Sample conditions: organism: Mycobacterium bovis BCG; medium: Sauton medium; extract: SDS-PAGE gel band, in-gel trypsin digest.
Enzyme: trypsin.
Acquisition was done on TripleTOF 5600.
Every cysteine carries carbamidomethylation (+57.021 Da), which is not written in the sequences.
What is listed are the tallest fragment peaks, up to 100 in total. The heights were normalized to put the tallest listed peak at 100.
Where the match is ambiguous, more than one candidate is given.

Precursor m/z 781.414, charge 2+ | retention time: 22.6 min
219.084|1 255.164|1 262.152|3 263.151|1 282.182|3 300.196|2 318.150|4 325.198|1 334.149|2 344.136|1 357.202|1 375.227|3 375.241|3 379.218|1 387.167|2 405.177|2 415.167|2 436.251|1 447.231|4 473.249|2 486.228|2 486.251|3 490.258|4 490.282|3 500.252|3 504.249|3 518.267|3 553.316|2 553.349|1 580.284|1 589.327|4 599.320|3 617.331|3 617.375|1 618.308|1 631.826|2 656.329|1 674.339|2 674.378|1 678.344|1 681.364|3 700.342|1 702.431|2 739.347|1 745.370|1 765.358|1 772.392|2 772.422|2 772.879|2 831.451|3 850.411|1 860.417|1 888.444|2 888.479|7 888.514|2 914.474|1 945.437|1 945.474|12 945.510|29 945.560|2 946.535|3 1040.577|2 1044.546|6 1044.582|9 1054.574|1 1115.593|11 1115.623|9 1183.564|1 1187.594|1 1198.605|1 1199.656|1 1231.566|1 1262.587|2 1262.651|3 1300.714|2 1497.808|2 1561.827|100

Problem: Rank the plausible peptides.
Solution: {"LSVM[Oxidation]AVGGELVDISR": "99%"}

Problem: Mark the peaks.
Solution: {"y2": 262.152, "y3": 375.241, "y4": 490.258, "y5": 589.327, "y7": 831.451, "y8": 888.479, "y9": 945.510, "y9^2+": 473.249, "y10": 1044.582, "y11": 1115.593, "y12": 1262.651, "y12^2+": 631.826, "y13^2+": 681.364, "b3": 300.196, "b4": 447.231, "b5": 518.267, "b6": 617.331, "b9": 860.417, "b12": 1187.594, "b3-H2O": 282.182, "b5-H2O": 500.252, "b6-H2O": 599.320, "b11-H2O": 1054.574, "precursor-H2O^2+": 772.422, "precursor": 1561.827, "internal VM[Oxidation]A": 318.150}

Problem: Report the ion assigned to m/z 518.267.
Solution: The identity of the m/z 518.267 peak is b5: the first 5 residues (LSVMA), charge 1+.

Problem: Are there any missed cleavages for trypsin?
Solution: Count: 0.

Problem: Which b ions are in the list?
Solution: b3, b4, b5, b6, b9 and b12.

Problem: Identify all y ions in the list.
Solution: y2, y3, y4, y5, y7, y8, y9, y10, y11, y12 and y13.